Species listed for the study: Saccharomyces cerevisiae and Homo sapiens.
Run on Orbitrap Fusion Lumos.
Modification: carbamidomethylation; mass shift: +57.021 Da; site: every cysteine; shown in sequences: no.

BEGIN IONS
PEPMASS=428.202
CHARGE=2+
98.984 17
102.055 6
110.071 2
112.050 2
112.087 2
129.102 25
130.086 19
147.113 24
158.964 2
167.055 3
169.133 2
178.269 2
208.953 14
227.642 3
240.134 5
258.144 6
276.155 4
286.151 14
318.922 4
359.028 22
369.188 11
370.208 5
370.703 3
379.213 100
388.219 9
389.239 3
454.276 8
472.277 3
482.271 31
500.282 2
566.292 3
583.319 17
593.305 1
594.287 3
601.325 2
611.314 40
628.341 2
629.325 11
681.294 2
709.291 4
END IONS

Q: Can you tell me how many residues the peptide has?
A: Its length is 7 residues.

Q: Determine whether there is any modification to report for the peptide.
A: Yes. Modification list: phosphorylation on S2.

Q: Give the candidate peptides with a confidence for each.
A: KS[+79.9663]VANEK, 99%

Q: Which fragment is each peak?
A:
102.055: imm. E
129.102: y1-H2O+
130.086: y1-NH3+
147.113: y1+
258.144: y2-H2O+
276.155: y2+
379.213: precursor-H3PO4++
482.271: b5-H3PO4+
611.314: b6-H3PO4+
629.325: y6-H3PO4+
681.294: a6+
709.291: b6+

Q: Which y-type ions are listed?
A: y1 and y2.

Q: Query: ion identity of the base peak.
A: The ion observed at m/z 379.213 is precursor-H3PO4++. It represents the whole peptide after loss of phosphoric acid.

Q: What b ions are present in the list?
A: b6.

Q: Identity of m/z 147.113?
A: The identity of the m/z 147.113 peak is y1+: the last residue (K), charge 1+.